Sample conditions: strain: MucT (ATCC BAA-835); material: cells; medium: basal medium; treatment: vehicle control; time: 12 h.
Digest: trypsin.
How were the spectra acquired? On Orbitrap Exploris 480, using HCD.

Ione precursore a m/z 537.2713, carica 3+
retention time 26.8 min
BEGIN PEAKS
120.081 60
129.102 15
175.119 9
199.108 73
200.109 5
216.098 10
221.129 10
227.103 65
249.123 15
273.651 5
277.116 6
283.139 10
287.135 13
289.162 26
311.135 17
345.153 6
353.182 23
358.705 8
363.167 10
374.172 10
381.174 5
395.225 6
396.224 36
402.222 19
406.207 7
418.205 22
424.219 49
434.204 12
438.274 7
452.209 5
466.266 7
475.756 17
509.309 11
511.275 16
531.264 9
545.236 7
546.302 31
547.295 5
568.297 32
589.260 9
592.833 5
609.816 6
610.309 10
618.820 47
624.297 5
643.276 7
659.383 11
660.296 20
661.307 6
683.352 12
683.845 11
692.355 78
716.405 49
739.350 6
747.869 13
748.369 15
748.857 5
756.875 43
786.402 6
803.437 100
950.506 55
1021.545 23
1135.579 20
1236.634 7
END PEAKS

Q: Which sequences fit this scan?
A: PEFTNAFSGLKENR
Confidence: 99%
Alternative assignments: n/a

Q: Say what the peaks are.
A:
mz,ion
175.12,y_1
289.16,y_2
418.21,y_3
546.30,y_4
273.65,y_4^2+
659.38,y_5
716.41,y_6
358.71,y_6^2+
803.44,y_7
402.22,y_7^2+
950.51,y_8
475.76,y_8^2+
1021.55,y_9
511.28,y_9^2+
1135.58,y_10
568.30,y_10^2+
1236.63,y_11
618.82,y_11^2+
692.36,y_12^2+
756.88,y_13^2+
227.10,b_2
374.17,b_3
589.26,b_5
660.30,b_6
609.82,y_11-H2O^2+
610.31,y_11-NH3^2+
683.35,y_12-H2O^2+
683.85,y_12-NH3^2+
747.87,y_13-H2O^2+
748.37,y_13-NH3^2+
643.28,b_6-NH3
199.11,a_2
531.26,p-H2O^3+
216.10,int(TN)
221.13,int(FT-CO)
249.12,int(FT)
277.12,int(EF)
287.14,int(TNA)
345.15,int(FTN-H2O)
363.17,int(FTN)
434.20,int(FTNA)
120.08,Imm-F
200.11,a_2 M+1

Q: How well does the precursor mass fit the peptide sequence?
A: Calculation gives m/z 537.2705, hence an error of +1.5 ppm.

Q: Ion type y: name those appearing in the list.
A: y1, y2, y3, y4, y5, y6, y7, y8, y9, y10, y11, y12 and y13.